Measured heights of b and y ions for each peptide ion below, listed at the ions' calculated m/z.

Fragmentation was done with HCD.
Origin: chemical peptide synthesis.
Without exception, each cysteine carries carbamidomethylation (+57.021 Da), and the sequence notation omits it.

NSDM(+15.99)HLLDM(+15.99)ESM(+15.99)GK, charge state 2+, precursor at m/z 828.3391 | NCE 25
(147.113, 5.4) "y1",
(202.082, 8.9) "b2",
(204.134, 24.8) "y2",
(317.109, 6.0) "b3",
(351.170, 14.7) "y3",
(438.202, 31.7) "y4",
(464.145, 16.2) "b4",
(567.244, 12.9) "y5",
(596.770, 8.9) "y10 2+",
(601.203, 32.9) "b5",
(609.742, 2.8) "b10 2+",
(653.258, 4.0) "b11 2+",
(670.288, 72.2) "y11 2+",
(714.280, 98.5) "y6",
(714.288, 98.5) "b6",
(727.802, 33.2) "y12 2+",
(771.318, 29.3) "y13 2+",
(827.372, 44.3) "b7",
(829.307, 49.9) "y7",
(942.391, 100.0) "y8",
(942.399, 100.0) "b8",
(1055.475, 31.0) "y9",
(1089.434, 8.5) "b9",
(1192.534, 22.6) "y10",
(1218.477, 14.2) "b10",
(1305.509, 6.9) "b11",
(1339.569, 2.7) "y11",
(1452.544, 6.4) "b12",
(1454.596, 2.1) "y12",
(1509.565, 2.5) "b13"

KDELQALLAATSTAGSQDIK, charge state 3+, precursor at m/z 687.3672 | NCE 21
(147.113, 16.5) "y1",
(244.129, 2.4) "b2",
(260.197, 9.4) "y2",
(375.224, 7.3) "y3",
(399.721, 6.3) "b7 2+",
(410.214, 4.3) "y8 2+",
(453.730, 5.5) "y9 2+",
(456.263, 19.7) "b8 2+",
(491.782, 38.2) "b9 2+",
(503.282, 5.6) "y4",
(504.254, 9.1) "y10 2+",
(527.301, 35.8) "b10 2+",
(575.291, 3.5) "y12 2+",
(577.824, 43.1) "b11 2+",
(590.314, 18.0) "y5",
(621.340, 2.8) "b12 2+",
(631.833, 3.7) "y13 2+",
(647.336, 100.0) "y6",
(671.864, 6.9) "b13 2+",
(685.352, 10.4) "b6",
(688.375, 97.1) "y14 2+",
(707.383, 8.0) "b14 2+",
(718.373, 59.3) "y7",
(735.894, 5.0) "b15 2+",
(779.410, 4.0) "b16 2+",
(798.436, 17.1) "b7",
(819.421, 36.6) "y8",
(843.439, 3.6) "b17 2+",
(900.952, 9.3) "b18 2+",
(906.453, 36.8) "y9",
(911.520, 22.5) "b8",
(982.557, 14.8) "b9",
(1007.500, 21.1) "y10",
(1053.594, 14.6) "b10",
(1078.537, 8.7) "y11",
(1149.575, 5.0) "y12",
(1154.642, 5.4) "b11",
(1241.674, 2.7) "b12"

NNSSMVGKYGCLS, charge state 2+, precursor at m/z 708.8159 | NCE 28
(106.050, 1.9) "y1",
(219.134, 15.8) "y2",
(229.093, 95.8) "b2",
(316.125, 27.8) "b3",
(379.165, 2.9) "y3",
(403.157, 11.6) "b4",
(519.737, 1.7) "b10 2+",
(534.198, 6.4) "b5",
(633.266, 8.9) "b6",
(690.288, 1.4) "b7",
(727.344, 12.8) "y6",
(784.366, 100.0) "y7",
(883.434, 53.2) "y8",
(981.446, 3.7) "b9",
(1014.475, 24.1) "y9",
(1038.467, 2.8) "b10",
(1101.507, 30.3) "y10",
(1188.539, 26.2) "y11",
(1198.498, 7.4) "b11"

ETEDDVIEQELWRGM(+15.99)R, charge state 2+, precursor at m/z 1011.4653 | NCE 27
(175.119, 27.6) "y1",
(379.176, 13.3) "y3",
(546.274, 37.1) "y8 2+",
(590.194, 15.2) "b5",
(667.338, 5.4) "y10 2+",
(689.262, 16.7) "b6",
(716.872, 95.1) "y11 2+",
(774.385, 100.0) "y12 2+",
(802.346, 11.8) "b7",
(831.899, 28.7) "y13 2+",
(834.440, 6.4) "y6",
(931.389, 7.5) "b8",
(946.944, 36.7) "y15 2+",
(1059.448, 6.4) "b9",
(1091.542, 6.4) "y8",
(1643.755, 9.0) "b13",
(1847.812, 6.3) "b15"

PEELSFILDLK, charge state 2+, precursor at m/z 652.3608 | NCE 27
(147.113, 44.2) "y1",
(227.103, 88.5) "b2",
(260.197, 46.8) "y2",
(356.145, 55.8) "b3",
(375.224, 20.9) "y3",
(469.229, 33.6) "b4",
(488.308, 25.7) "y4",
(601.392, 17.0) "y5",
(816.414, 29.2) "b7",
(835.492, 49.0) "y7",
(948.576, 53.4) "y8",
(1077.619, 100.0) "y9",
(1206.662, 29.0) "y10"

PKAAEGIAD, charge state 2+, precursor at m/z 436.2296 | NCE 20
(134.045, 30.4) "y1",
(205.082, 96.9) "y2",
(226.155, 8.5) "b2",
(297.192, 2.3) "b3",
(318.166, 1.4) "y3",
(334.192, 18.2) "b7 2+",
(368.229, 3.5) "b4",
(369.711, 28.9) "b8 2+",
(375.187, 3.1) "y4",
(497.272, 11.6) "b5",
(554.293, 7.0) "b6",
(646.304, 3.8) "y7",
(667.377, 100.0) "b7",
(738.414, 30.6) "b8",
(774.399, 4.7) "y8"

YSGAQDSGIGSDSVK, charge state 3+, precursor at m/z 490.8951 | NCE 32
(147.113, 19.8) "y1",
(251.103, 8.9) "b2",
(308.124, 8.2) "b3",
(333.213, 5.6) "y3",
(379.161, 11.3) "b4",
(448.240, 9.6) "y4",
(507.220, 10.2) "b5",
(535.272, 15.3) "y5",
(592.294, 100.0) "y6",
(622.247, 7.8) "b6",
(705.378, 8.2) "y7",
(762.399, 15.5) "y8",
(766.300, 28.2) "b8"

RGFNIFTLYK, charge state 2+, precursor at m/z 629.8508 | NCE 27
(147.113, 56.5) "y1",
(294.666, 0.8) "b5 2+",
(310.176, 89.8) "y2",
(368.200, 8.1) "b6 2+",
(418.724, 27.0) "b7 2+",
(423.260, 17.6) "y3",
(524.308, 12.7) "y4",
(556.798, 1.3) "b9 2+",
(588.325, 19.3) "b5",
(671.376, 8.2) "y5",
(735.394, 20.5) "b6",
(784.460, 1.7) "y6",
(836.441, 44.1) "b7",
(949.525, 100.0) "b8",
(1102.593, 3.7) "y9",
(1112.589, 49.4) "b9"

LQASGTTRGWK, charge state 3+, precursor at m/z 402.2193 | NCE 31
(147.113, 63.8) "y1",
(242.150, 29.0) "b2",
(313.187, 3.0) "b3",
(333.192, 3.3) "y2",
(374.709, 7.6) "y6 2+",
(390.214, 8.1) "y3",
(400.219, 2.8) "b4",
(403.219, 31.7) "y7 2+",
(446.735, 81.5) "y8 2+",
(482.254, 100.0) "y9 2+",
(546.283, 16.7) "y10 2+",
(558.288, 3.6) "b6",
(647.362, 13.6) "y5",
(748.410, 9.1) "y6",
(805.432, 36.1) "y7",
(892.464, 27.4) "y8",
(963.501, 5.0) "y9"

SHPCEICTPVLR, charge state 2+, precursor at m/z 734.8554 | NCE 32
(175.119, 6.5) "y1",
(225.098, 66.2) "b2",
(322.151, 1.3) "b3",
(484.324, 5.5) "y4",
(574.284, 1.5) "y9 2+",
(585.372, 4.7) "y5",
(611.224, 1.9) "b5",
(622.810, 38.4) "y10 2+",
(691.339, 1.6) "y11 2+",
(745.403, 14.3) "y6",
(858.487, 14.5) "y7",
(987.529, 15.2) "y8",
(1147.560, 14.5) "y9",
(1244.613, 100.0) "y10"

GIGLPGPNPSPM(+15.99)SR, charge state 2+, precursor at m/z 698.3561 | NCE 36
(171.113, 27.3) "b2",
(175.119, 3.4) "y1",
(228.134, 100.0) "b3",
(262.151, 2.8) "y2",
(341.218, 3.6) "b4",
(402.687, 2.6) "y7 2+",
(451.213, 17.6) "y8 2+",
(479.724, 7.5) "y9 2+",
(506.239, 11.1) "y4",
(528.251, 59.7) "y10 2+",
(584.793, 2.1) "y11 2+",
(593.271, 7.8) "y5",
(690.324, 84.4) "y6",
(804.367, 9.1) "y7",
(901.420, 10.7) "y8",
(958.441, 18.0) "y9",
(1055.494, 62.3) "y10",
(1225.599, 1.1) "y12"

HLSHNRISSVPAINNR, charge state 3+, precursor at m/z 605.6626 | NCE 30
(175.119, 3.3) "y1",
(251.150, 31.1) "b2",
(289.162, 0.5) "y2",
(338.182, 1.8) "b3",
(342.693, 12.8) "y6 2+",
(373.196, 3.5) "b6 2+",
(392.227, 0.5) "y7 2+",
(403.205, 1.5) "y3",
(429.738, 1.7) "b7 2+",
(473.254, 2.0) "b8 2+",
(475.241, 0.3) "b4",
(516.289, 3.5) "y4",
(516.770, 8.3) "b9 2+",
(566.305, 12.3) "b10 2+",
(587.326, 3.9) "y5",
(613.852, 1.3) "y11 2+",
(614.831, 0.9) "b11 2+",
(650.349, 2.9) "b12 2+",
(670.873, 4.7) "y12 2+",
(684.379, 30.2) "y6",
(706.891, 0.8) "b13 2+",
(739.403, 11.8) "y13 2+",
(763.913, 0.7) "b14 2+",
(782.919, 100.0) "y14 2+",
(820.934, 0.5) "b15 2+",
(839.461, 36.3) "y15 2+",
(870.479, 1.9) "y8",
(957.511, 2.4) "y9",
(1032.533, 0.6) "b9",
(1070.595, 1.6) "y10",
(1131.602, 3.1) "b10"

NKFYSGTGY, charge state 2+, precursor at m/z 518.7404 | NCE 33
(182.081, 100.0) "y1",
(239.103, 70.7) "y2",
(243.145, 19.5) "b2",
(340.150, 8.1) "y3",
(390.214, 19.0) "b3",
(484.204, 5.4) "y5",
(553.277, 13.6) "b4",
(640.309, 5.5) "b5",
(647.267, 2.6) "y6",
(697.330, 6.4) "b6",
(798.378, 8.7) "b7",
(855.400, 7.3) "b8",
(922.430, 2.7) "y8"